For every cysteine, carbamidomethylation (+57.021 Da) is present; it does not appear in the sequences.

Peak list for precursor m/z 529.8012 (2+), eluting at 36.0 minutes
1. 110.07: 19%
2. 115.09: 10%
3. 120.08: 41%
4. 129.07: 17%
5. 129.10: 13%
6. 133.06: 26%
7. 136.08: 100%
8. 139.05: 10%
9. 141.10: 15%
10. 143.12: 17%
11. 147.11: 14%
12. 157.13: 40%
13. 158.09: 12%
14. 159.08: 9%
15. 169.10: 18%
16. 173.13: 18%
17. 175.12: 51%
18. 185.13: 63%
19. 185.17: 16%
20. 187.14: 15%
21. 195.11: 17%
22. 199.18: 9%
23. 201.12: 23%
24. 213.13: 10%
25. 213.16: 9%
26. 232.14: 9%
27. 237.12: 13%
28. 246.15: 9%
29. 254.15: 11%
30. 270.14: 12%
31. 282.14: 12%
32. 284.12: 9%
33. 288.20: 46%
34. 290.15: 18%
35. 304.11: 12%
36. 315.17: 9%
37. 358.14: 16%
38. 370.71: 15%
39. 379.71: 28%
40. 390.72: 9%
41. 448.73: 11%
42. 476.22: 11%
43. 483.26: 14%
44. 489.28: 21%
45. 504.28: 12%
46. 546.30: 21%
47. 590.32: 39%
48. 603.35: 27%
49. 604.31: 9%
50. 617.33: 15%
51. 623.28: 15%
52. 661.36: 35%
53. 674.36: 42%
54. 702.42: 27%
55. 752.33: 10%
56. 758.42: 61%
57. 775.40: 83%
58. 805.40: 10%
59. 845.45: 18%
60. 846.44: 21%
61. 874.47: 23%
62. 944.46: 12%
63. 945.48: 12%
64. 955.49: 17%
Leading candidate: ALVTGAGSGIGR
Estimated probability: 99%
Mods: none
Chemical formula: C44H79N15O15
Error: -0.2 ppm
Protein match: (3R)-3-hydroxyacyl-CoA dehydrogenase (HSD17B8, Q92506)
Position in protein: 14-25
Organism: Homo sapiens
Observed mass: 1057.588 Da
Cleavage: one end was not made by the enzyme
Order not fixed by the main ion series: A1-L2, S8-I10
Peak annotations:
a2	157.13
y1-NH3	158.09
y1	175.12
b2	185.13
y2	232.14
internal GSGI	315.17
y5	489.28
y6	546.30
y7	617.33
y8	674.36
y9	775.40
y10	874.47

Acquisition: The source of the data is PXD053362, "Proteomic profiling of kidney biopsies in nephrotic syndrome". The sample under study is from Homo sapiens. Experimental condition: material: laser-microdissected kidney biopsy tissue (FFPE); clinical group: idiopathic nephrotic syndrome. Digestion of the proteins employed trypsin. For these measurements the instrument was Orbitrap Exploris 480 and fragmentation was done by HCD.